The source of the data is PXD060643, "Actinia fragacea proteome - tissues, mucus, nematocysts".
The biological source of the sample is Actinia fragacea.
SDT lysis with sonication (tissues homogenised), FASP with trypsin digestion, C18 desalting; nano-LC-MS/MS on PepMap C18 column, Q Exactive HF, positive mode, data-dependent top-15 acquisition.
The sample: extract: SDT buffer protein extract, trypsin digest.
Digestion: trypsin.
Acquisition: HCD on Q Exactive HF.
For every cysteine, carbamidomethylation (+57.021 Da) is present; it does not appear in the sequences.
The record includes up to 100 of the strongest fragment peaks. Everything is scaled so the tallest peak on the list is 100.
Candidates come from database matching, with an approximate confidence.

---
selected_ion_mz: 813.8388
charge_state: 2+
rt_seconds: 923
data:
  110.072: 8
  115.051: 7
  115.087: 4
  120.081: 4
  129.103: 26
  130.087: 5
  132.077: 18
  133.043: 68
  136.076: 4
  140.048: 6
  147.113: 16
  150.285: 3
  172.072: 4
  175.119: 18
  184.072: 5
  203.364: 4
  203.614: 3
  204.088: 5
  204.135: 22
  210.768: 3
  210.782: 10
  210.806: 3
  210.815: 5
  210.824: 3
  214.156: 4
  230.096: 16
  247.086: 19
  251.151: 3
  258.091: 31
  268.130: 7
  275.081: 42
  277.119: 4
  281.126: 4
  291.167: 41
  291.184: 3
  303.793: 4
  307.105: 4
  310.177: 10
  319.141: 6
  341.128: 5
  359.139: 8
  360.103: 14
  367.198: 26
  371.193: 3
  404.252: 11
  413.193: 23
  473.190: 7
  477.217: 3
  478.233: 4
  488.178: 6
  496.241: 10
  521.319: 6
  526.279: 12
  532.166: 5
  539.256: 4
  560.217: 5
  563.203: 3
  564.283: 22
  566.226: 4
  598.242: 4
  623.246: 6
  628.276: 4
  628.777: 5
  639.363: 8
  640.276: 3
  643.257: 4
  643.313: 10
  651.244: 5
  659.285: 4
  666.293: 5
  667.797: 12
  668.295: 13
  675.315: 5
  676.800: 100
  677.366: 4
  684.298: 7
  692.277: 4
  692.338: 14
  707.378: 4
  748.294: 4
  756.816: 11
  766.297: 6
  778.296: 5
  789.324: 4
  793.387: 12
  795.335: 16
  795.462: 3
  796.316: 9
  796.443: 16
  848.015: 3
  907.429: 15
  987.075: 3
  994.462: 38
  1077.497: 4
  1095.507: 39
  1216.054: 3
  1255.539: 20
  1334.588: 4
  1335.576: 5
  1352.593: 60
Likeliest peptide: GGCPCTSNTQCLSGK - 99%
Explained intensity: 63%
Cleavages seen: 13 of 14
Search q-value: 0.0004
Peak identities: y1 at 147.113, y2 at 204.135, y3 at 291.167, y4 at 404.252, y5 at 564.283, y6 at 692.338, y7 at 793.387, y8 at 907.429, y9 at 994.462, y10 at 1095.507, y11 at 1255.539, y11++ at 628.276, y12 at 1352.593, y12++ at 676.800, y13++ at 756.816, b2 at 115.051, b3 at 275.081, b5 at 532.166, y1-H2O at 129.103, y1-NH3 at 130.087, y6-NH3 at 675.315, y10-H2O at 1077.497, y10-H2O++ at 539.256, y12-H2O at 1334.588, y12-NH3 at 1335.576, y12-H2O++ at 667.797, y13-NH3++ at 748.294, a3 at 247.086, int. CP-CO at 230.096, int. CP at 258.091, int. PCT-H2O at 341.128, int. PCT at 359.139, int. PCTSN at 560.217, immonium C(cam) at 133.043, y11++ 13C at 628.777, y12-H2O++ 13C at 668.295